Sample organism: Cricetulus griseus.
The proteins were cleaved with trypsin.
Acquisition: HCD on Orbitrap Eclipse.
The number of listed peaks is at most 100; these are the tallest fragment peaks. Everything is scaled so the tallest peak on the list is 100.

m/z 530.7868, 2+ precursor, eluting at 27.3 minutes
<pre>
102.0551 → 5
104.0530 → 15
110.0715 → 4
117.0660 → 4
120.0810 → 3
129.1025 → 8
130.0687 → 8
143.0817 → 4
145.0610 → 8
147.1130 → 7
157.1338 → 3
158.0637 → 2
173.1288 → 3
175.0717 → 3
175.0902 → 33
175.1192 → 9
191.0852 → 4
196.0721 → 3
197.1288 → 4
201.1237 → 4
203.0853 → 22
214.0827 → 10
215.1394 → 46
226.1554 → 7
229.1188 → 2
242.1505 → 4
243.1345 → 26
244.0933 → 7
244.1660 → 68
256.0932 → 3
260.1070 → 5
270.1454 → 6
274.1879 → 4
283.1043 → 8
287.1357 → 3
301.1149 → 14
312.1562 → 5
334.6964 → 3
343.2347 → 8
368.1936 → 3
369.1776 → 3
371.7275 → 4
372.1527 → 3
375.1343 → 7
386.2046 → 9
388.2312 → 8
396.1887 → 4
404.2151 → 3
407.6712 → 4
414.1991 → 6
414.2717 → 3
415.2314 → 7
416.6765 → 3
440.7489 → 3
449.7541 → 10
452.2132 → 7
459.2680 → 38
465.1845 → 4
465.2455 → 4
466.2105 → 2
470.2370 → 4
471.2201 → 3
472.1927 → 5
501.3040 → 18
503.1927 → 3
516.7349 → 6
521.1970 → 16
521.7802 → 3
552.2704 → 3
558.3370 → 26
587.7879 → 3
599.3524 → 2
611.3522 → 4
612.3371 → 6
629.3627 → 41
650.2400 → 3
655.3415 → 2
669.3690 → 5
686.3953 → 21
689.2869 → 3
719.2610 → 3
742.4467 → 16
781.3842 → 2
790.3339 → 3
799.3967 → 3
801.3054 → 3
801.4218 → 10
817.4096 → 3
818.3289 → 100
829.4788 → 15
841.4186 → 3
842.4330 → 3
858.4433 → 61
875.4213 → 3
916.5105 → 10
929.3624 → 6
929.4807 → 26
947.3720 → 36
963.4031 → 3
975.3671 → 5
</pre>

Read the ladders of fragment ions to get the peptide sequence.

Precursor at m/z 530.7868 and 2+, hence neutral mass 1059.559 Da.

Series: y; read from: C-terminus; start: water plus a proton (19.018):
y1 147.1130: +128.0952 = K
y2 244.1660: +97.0530 = P
y3 343.2347: +99.0687 = V
y4 414.2717: +71.0370 = A
y5 501.3040: +87.0323 = S
y6 629.3627: +128.0587 = Q
y7 742.4467: +113.0840 = L/I
y8 829.4788: +87.0321 = S
y9 916.5105: +87.0317 = S
From the final y ion to the full peptide (MH+): 144.06 = perhaps G + S (order unknown)

The b series is read from the N-terminus and starts from a proton (1.007):
b2 145.0610: +144.0537 = perhaps G + S (order unknown)
b ion 817.4096: +672.3486 = a gap of unknown composition
Gap between the last b ion and the whole peptide (MH+, less water): 225.15 = perhaps K + P (order unknown)

That gives <144.0537>SSLQSAVPK; these steps do not settle the rest. L stands for leucine or isoleucine, which have the same mass.

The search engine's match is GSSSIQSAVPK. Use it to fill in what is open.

144.0537 Da is GS, whose residues add up to 144.053.
The whole peptide comes to 1059.556 Da, against 1059.559 measured.

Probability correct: 0.99
Peaks accounted for: a2 (117.0660); y1-H2O (129.1025); b2 (145.0610); y1 (147.1130); b3-H2O (214.0827); y2-H2O (226.1554); y5-H2O 2+ (242.1505); y2 (244.1660); internal QSA (287.1357); b4-H2O (301.1149); y3 (343.2347); y7 2+ (371.7275); internal QSAV (386.2046); b5-H2O (414.1991); y4 (414.2717); y9-H2O 2+ (449.7541); y5 (501.3040); prec-H2O 2+ (521.7802); y6-H2O (611.3522); y6-NH3 (612.3371); y6 (629.3627); y7 (742.4467); b9-H2O (799.3967); b9 (817.4096); y8 (829.4788); y9 (916.5105)